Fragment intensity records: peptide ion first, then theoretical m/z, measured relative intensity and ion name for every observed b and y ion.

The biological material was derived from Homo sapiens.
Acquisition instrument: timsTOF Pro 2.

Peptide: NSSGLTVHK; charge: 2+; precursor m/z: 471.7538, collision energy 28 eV
[284.172] 44 [y2]
[484.288] 78 [y4]
[560.267] 42 [b6]
[597.372] 100 [y5]
[654.393] 80 [y6]
[741.425] 65 [y7]
[828.457] 44 [y8]

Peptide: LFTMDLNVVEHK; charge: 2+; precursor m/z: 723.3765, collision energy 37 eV
[261.160] 34 [b2]
[284.172] 41 [y2]
[362.207] 19 [b3]
[413.214] 27 [y3]
[493.248] 8 [b4]
[512.283] 100 [y4]
[608.275] 20 [b5]
[611.351] 20 [y5]
[721.359] 34 [b6]
[725.394] 45 [y6]
[835.402] 17 [b7]
[838.478] 39 [y7]
[953.505] 10 [y8]
[1084.546] 23 [y9]
[1185.593] 17 [y10]
[1332.662] 8 [y11]

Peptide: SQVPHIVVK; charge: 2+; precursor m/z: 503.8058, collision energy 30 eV
[216.098] 19 [b2]
[246.181] 7 [y2]
[315.166] 27 [b3]
[345.250] 8 [y3]
[458.334] 13 [y4]
[549.278] 14 [b5]
[595.393] 26 [y5]
[662.362] 9 [b6]
[692.445] 100 [y6]
[761.430] 16 [b7]
[791.514] 21 [y7]
[860.499] 3 [b8]

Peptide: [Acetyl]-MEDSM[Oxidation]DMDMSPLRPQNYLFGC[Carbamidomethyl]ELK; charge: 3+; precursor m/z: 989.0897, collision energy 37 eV
[418.128] 100 [b3]
[505.160] 46 [b4]
[606.292] 31 [y5]
[652.195] 35 [b5]
[753.360] 44 [y6]
[762.885] 47 [y12++]
[767.222] 79 [b6]
[866.444] 56 [y7]
[911.469] 62 [y15++]
[1034.503] 16 [y17++]
[1100.023] 53 [y18++]
[1144.330] 34 [b9]
[1368.662] 62 [y11]

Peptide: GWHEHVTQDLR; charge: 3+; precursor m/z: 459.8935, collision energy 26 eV
[244.108] 40 [b2]
[288.203] 60 [y2]
[324.138] 55 [b5++]
[373.672] 51 [b6++]
[381.167] 27 [b3]
[403.230] 72 [y3]
[424.196] 49 [b7++]
[434.735] 56 [y7++]
[499.257] 83 [y8++]
[510.210] 28 [b4]
[531.289] 24 [y4]
[567.786] 72 [y9++]
[632.336] 100 [y5]
[647.268] 49 [b5]
[731.405] 45 [y6]
[746.337] 59 [b6]
[868.464] 33 [y7]

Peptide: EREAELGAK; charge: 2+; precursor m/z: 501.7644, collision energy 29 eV
[218.150] 21 [y2]
[275.171] 35 [y3]
[286.151] 47 [b2]
[388.255] 65 [y4]
[415.194] 8 [b3]
[486.231] 19 [b4]
[588.335] 32 [y6]
[615.273] 100 [b5]
[717.378] 51 [y7]
[728.357] 94 [b6]
[785.379] 62 [b7]
[856.416] 87 [b8]

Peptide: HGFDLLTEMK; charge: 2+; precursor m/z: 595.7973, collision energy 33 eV
[278.153] 57 [y2]
[342.156] 50 [b3]
[407.196] 59 [y3]
[457.183] 48 [b4]
[508.244] 51 [y4]
[570.267] 100 [b5]
[621.328] 14 [y5]
[683.351] 71 [b6]
[734.412] 69 [y6]
[784.399] 42 [b7]
[849.439] 11 [y7]
[913.441] 26 [b8]
[996.507] 23 [y8]
[1053.529] 51 [y9]

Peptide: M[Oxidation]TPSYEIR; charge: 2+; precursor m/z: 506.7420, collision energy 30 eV
[249.090] 19 [b2]
[288.203] 14 [y2]
[417.246] 25 [y3]
[580.309] 14 [y4]
[667.341] 27 [y5]
[764.394] 100 [y6]
[865.441] 9 [y7]

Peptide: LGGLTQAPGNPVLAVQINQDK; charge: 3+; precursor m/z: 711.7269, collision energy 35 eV
[228.134] 8 [b3]
[262.140] 31 [y2]
[341.218] 18 [b4]
[373.196] 31 [y6++]
[390.198] 15 [y3]
[422.730] 27 [y7++]
[442.266] 16 [b5]
[504.241] 14 [y4]
[514.790] 35 [y9++]
[570.325] 34 [b6]
[612.851] 28 [y11++]
[617.325] 7 [y5]
[641.362] 69 [b7]
[738.414] 14 [b8]
[745.384] 100 [y6]
[746.910] 31 [y14++]
[782.428] 31 [y15++]
[795.436] 45 [b9]
[844.452] 38 [y7]
[846.457] 6 [y16++]
[896.981] 8 [y17++]
[909.479] 44 [b10]
[915.489] 44 [y8]
[1010.545] 6 [y20++]
[1028.573] 53 [y9]
[1105.600] 17 [b12]
[1224.695] 15 [y11]

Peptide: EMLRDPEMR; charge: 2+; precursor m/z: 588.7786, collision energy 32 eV
[261.090] 50 [b2]
[306.159] 36 [y2]
[374.174] 44 [b3]
[532.255] 72 [y4]
[645.302] 100 [b5]
[647.282] 45 [y5]
[871.398] 24 [b7]
[1002.438] 10 [b8]

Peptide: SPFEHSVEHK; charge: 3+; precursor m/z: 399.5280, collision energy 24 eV
[284.172] 9 [y2]
[368.690] 31 [y6++]
[413.214] 29 [y3]
[506.746] 100 [y8++]
[512.283] 15 [y4]
[555.272] 24 [y9++]
[599.315] 13 [y5]
[736.374] 17 [y6]
[865.416] 13 [y7]
[1012.485] 15 [y8]

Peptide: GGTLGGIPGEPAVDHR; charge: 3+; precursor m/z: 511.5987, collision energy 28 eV
[216.098] 14 [b3]
[299.159] 13 [y5++]
[312.178] 34 [y2]
[329.182] 18 [b4]
[347.685] 40 [y6++]
[386.203] 14 [b5]
[412.206] 12 [y7++]
[427.205] 21 [y3]
[440.717] 18 [y8++]
[443.225] 22 [b6]
[489.244] 100 [y9++]
[526.273] 14 [y4]
[556.309] 4 [b7]
[597.310] 25 [y5]
[602.807] 13 [y12++]
[659.349] 6 [y13++]
[694.363] 46 [y6]
[823.406] 9 [y7]
[839.426] 18 [b10]
[880.427] 9 [y8]
[977.480] 19 [y9]

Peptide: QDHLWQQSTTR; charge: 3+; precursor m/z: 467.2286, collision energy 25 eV
[276.167] 73 [y2]
[377.214] 49 [y3]
[381.152] 56 [b3]
[404.690] 60 [b6++]
[464.246] 50 [y4]
[468.720] 46 [b7++]
[494.236] 55 [b4]
[578.797] 70 [y9++]
[592.305] 100 [y5]
[680.315] 64 [b5]
[720.363] 12 [y6]
[808.374] 45 [b6]
[906.443] 56 [y7]